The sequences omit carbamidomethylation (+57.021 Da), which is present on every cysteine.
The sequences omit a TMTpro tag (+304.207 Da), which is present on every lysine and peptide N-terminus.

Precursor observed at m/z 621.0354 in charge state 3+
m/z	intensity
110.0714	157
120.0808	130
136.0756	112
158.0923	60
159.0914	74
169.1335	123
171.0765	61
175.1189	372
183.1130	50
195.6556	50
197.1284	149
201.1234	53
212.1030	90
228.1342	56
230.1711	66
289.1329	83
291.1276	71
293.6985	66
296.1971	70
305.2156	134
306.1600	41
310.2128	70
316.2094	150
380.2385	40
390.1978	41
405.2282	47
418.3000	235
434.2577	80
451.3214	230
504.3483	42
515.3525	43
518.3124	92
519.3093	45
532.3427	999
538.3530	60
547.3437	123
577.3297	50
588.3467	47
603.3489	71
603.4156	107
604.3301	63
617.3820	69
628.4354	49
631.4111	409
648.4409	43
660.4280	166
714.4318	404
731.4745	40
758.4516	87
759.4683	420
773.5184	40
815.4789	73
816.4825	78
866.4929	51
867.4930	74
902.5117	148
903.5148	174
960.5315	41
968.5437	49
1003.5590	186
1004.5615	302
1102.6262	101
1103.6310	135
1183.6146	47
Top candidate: LNVQVTSTPVIVMR (prob. 99%)
Mods: only the fixed ones; Elemental formula: C76[13C]7H146N20[15N]2O23S; Monoisotopic mass: 1860.0827 Da; Intensity explained: 60%; Bond coverage: 13 of 13; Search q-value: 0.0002; Measured neutral mass: 1860.084 Da; Order not fixed by the main ion series: none
Peaks accounted for: 158.0923 y1-NH3 | 169.1335 int(PV-CO) | 175.1189 y1 | 183.1130 int(VT-H2O) | 197.1284 int(PV) | 201.1234 int(VT) | 228.1342 int(VQ) | 289.1329 y2-NH3 | 305.2156 whole tag | 306.1600 y2 | 310.2128 int(PVI) | 405.2282 y3 | 418.3000 b1 | 504.3483 a2 | 518.3124 y4 | 532.3427 b2 | 603.4156 a3 | 617.3820 y5 | 631.4111 b3 | 714.4318 y6 | 731.4745 a4 | 759.4683 b4 | 815.4789 y7 | 902.5117 y8 | 1003.5590 y9 | 1102.6262 y10 | 1103.6310 y10 isotope

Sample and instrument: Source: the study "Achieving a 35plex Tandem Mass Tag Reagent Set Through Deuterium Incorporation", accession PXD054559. The analysed material came from Homo sapiens. Cell lysis in 8 M urea/EPPS, reduction (TCEP), alkylation (iodoacetamide), chloroform-methanol precipitation, Lys-C/trypsin digestion, TMTpro/TMTproD labelling with bridge channel, pooling, Sep-Pak desalting; Orbitrap Exploris 480 / Eclipse LC-MS/MS. The sample: material: cells. The peptides come from proteins digested with trypsin. MS/MS fragmentation: HCD.